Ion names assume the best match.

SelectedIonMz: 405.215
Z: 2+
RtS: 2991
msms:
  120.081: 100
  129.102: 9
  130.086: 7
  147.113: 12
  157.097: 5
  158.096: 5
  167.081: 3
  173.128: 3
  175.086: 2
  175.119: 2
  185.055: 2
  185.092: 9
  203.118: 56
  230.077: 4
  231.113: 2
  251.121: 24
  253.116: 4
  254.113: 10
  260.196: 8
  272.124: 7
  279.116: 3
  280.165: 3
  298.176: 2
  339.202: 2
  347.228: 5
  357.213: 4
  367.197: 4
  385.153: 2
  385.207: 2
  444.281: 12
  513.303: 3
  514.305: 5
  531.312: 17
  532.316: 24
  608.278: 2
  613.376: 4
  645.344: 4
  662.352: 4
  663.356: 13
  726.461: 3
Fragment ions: y1 +K 147.113, y2 +I 260.196, y3 +S 347.228, y4 +P 444.281, y5 +S 531.312, y6 +M 662.352, b2 +FM 279.116, y1-18 129.102, y1-17 130.086, y5-18 513.303, a2 251.121, internal-SP-28 157.097, internal-SP-18 167.081, internal-SP 185.092, internal-SPS-18 254.113, internal-SPS 272.124, internal-PSI-18 280.165, internal-PSI 298.176, internal-SPSI 385.207, immonium F 120.081
Best candidate: FMSPSIK
Estimated probability: 99%
Chemical formula: C37H60N8O10S
Share of listed intensity explained: 63%
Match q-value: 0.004

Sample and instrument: The sample is from Marchantia polymorpha. Digestion protease: trypsin. Mass spectrometer Orbitrap Exploris 480, fragmentation HCD.